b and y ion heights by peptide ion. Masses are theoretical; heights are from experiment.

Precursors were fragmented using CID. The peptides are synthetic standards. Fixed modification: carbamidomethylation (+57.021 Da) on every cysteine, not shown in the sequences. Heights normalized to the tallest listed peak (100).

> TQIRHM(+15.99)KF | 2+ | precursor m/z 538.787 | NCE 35
230.1135 7 b2
294.1812 18 y2
392.2001 21 b6^2
424.2340 71 y6^2
441.2166 17 y3
456.2476 100 b7^2
488.2633 3 y7^2
499.2987 33 b4
578.2755 8 y4
636.3576 40 b5
783.3930 22 b6
911.4880 4 b7

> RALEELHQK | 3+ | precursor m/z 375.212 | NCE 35
138.0893 1 y2^2
147.1128 7 y1
171.1184 1 b3^2
206.6188 17 y3^2
228.1455 11 b2
235.6397 5 b4^2
263.1608 57 y4^2
275.1714 14 y2
300.1610 2 b5^2
327.6821 14 y5^2
341.2296 100 b3
392.2034 2 y6^2
412.2303 51 y3
425.2325 32 b7^2
448.7455 6 y7^2
470.2722 55 b4
484.2640 6 y8^2
489.2618 31 b8^2
525.3143 21 y4
599.3148 63 b5
654.3569 9 y5
712.3988 20 b6
783.3995 1 y6
849.4577 2 b7
896.4836 1 y7
967.5208 1 y8

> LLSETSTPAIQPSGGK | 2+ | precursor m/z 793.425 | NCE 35
227.1754 1 b2
261.1557 1 y3
314.2074 1 b3
348.1878 2 y4
379.2138 1 y8^2
443.2500 2 b4
445.2405 46 y5
478.2640 1 y10^2
544.2977 6 b5
572.3038 1 y12^2
573.2991 27 y6
631.3297 4 b6
636.8251 1 y13^2
680.3412 9 y14^2
686.3832 6 y7
732.3774 16 b7
736.8832 1 y15^2
757.4203 2 y8
829.4302 1 b8
854.4730 100 y9
900.4673 2 b9
955.5208 19 y10
1013.5513 11 b10
1042.5527 17 y11
1141.6100 19 b11
1143.6005 9 y12
1238.6627 1 b12
1272.6431 2 y13
1325.6947 1 b13
1359.6750 4 y14
1382.7162 1 b14
1439.7377 1 b15

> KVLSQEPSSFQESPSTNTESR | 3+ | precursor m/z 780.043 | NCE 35
228.1707 1 b2
262.1510 5 y2
341.2547 4 b3
343.1976 1 b6^2
354.1696 1 y6^2
391.1936 3 y3
428.2867 5 b4
435.2400 1 b8^2
446.2120 32 y8^2
478.7560 1 b9^2
489.7280 9 y9^2
492.2412 5 y4
552.2902 3 b10^2
554.2493 4 y10^2
556.3453 7 b5
606.2842 9 y5
616.3195 9 b11^2
618.2786 8 y11^2
680.8408 34 b12^2
685.3879 24 b6
691.8127 6 y12^2
707.3318 17 y6
724.3568 82 b13^2
735.3288 8 y13^2
772.8832 3 b14^2
782.4407 1 b7
794.3639 10 y7
816.3992 4 b15^2
827.3712 25 y15^2
866.9230 2 b16^2
869.4727 4 b8
891.4166 100 y8
923.9445 5 b17^2
956.5048 8 b9
974.4683 4 b18^2
978.4487 35 y9
999.4378 11 y18^2
1038.9896 10 b19^2
1055.9799 2 y19^2
1082.5056 4 b20^2
1103.5731 12 b10
1105.5140 1 y20^2
1107.4912 15 y10
1231.6317 6 b11
1235.5498 2 y11
1360.6743 8 b12
1447.7063 9 b13
1469.6503 1 y13
1653.7351 1 y15

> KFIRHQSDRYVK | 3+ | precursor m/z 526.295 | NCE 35
246.1812 1 y2
273.1815 1 b4^2
276.1707 1 b2
283.1765 2 y4^2
340.6899 1 y5^2
341.7110 1 b5^2
384.2060 1 y6^2
389.2547 1 b3
405.7403 2 b6^2
409.2445 1 y3
448.2352 3 y7^2
449.2563 1 b7^2
506.7698 4 b8^2
516.7647 4 y8^2
545.3558 1 b4
565.3456 3 y4
584.8203 1 b9^2
594.8152 2 y9^2
651.3573 26 y10^2
666.3520 2 b10^2
680.3726 1 y5
682.4147 2 b5
715.8862 28 b11^2
724.8915 100 y11^2
767.4046 2 y6
810.4733 1 b6
895.4632 1 y7
897.5054 1 b7
1012.5323 1 b8
1032.5221 1 y8